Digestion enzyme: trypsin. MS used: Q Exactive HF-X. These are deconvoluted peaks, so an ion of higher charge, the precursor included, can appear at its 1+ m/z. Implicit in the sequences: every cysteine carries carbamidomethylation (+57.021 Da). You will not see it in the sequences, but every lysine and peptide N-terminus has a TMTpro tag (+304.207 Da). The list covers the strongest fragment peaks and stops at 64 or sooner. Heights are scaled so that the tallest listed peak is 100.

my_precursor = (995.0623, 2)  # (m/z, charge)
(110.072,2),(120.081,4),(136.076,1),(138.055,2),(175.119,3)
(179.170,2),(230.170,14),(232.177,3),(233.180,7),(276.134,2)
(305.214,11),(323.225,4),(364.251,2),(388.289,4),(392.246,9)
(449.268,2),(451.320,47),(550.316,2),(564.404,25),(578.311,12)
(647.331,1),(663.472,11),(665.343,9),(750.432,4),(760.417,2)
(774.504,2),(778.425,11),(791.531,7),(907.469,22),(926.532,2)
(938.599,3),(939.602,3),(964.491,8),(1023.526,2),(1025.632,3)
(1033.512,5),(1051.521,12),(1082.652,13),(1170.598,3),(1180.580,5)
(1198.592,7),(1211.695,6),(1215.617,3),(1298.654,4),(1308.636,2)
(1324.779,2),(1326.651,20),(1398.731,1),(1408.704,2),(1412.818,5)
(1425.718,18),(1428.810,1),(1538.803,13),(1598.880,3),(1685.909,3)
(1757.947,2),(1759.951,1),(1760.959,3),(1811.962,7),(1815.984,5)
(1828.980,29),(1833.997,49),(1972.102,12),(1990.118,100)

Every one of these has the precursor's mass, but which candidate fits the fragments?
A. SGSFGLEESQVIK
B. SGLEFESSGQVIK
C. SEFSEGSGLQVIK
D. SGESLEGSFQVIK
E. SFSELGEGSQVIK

D, that is, SGESLEGSFQVIK. The b and y ion matches total 10 for A, 10 for B, 9 for C, 21 for D and 9 for E.

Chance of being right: 0.99
Interpreted peaks: imm F (120.081), internal FQ (276.134), whole tag (305.214), a1 (364.251), b1 (392.246), b2 (449.268), y1 (451.320), a3 (550.316), y2 (564.404), b3 (578.311), b4-H2O (647.331), y3 (663.472), b4 (665.343), a5 (750.432), b5-H2O (760.417), y4-NH3 (774.504), b5 (778.425), y4 (791.531), b6 (907.469), y5 (938.599), b7 (964.491), a8 (1023.526), y6 (1025.632), b8-H2O (1033.512), b8 (1051.521), y7 (1082.652), a9 (1170.598), b9-H2O (1180.580), b9 (1198.592), y8 (1211.695), a10 (1298.654), b10-H2O (1308.636), y9 (1324.779), b10 (1326.651), b11-NH3 (1408.704), b11 (1425.718), b12 (1538.803)